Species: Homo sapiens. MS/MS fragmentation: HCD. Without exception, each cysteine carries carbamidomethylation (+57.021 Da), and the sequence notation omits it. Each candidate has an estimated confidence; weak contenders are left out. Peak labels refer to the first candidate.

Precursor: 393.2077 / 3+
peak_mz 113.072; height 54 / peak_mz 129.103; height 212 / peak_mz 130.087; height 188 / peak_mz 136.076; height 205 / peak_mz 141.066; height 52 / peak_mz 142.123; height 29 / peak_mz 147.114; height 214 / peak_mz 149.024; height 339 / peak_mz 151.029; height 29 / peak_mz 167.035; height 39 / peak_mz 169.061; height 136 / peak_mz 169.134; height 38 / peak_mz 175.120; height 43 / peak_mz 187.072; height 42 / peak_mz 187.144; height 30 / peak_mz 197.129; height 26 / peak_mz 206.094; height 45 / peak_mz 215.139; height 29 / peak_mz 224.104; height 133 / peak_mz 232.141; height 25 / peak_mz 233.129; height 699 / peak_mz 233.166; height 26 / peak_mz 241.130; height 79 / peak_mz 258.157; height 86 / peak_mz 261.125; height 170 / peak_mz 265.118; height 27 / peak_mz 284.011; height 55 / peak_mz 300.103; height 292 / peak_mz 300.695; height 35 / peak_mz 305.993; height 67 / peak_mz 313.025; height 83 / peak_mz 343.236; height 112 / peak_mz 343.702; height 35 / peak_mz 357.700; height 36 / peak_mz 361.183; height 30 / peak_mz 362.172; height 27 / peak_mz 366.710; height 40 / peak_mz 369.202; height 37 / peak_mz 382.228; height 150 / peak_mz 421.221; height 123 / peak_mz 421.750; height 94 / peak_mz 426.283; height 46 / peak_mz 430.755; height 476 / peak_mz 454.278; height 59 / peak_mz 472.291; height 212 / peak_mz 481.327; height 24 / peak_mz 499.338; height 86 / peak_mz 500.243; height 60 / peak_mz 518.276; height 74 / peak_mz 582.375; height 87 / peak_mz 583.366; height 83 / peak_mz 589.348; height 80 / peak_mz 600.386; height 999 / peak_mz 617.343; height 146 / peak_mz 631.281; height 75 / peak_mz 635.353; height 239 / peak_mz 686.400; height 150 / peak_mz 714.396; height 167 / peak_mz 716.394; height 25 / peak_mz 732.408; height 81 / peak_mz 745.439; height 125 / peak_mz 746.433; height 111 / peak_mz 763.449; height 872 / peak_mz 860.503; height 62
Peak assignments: 600.386 -> y5+, 763.449 -> y6+, 233.129 -> PY-CO internal, 430.755 -> y7++, 300.103 -> b3-H2O+, 147.114 -> y1+, 129.103 -> y1-H2O+, 136.076 -> immonium Y, 130.087 -> y1-NH3+, 261.125 -> PY internal, 714.396 -> PYTRPV internal, 382.228 -> y6++, 169.061 -> b2-H2O+, 745.439 -> y6-H2O+, 421.221 -> YTR internal, 343.236 -> y3+, 421.750 -> y7-H2O++, 582.375 -> y5-H2O+, 258.157 -> TR internal, 499.338 -> y4+, 518.276 -> PYTR internal, 860.503 -> y7+, 454.278 -> TRPV internal, 187.072 -> b2+, 169.134 -> PV-CO internal, 300.695 -> y5++, 362.172 -> PYT internal, 265.118 -> YT internal, 197.129 -> PV internal, 481.327 -> y4-H2O+
Peptide: EGMPYTRPVK (99%)
Precursor mass error: +4.4 ppm | Protein: WD repeat-containing protein 44 (WDR44, Q5JSH3) | Residues: 475-484 | Order not fixed by the main ion series: E1-G2, P8-V9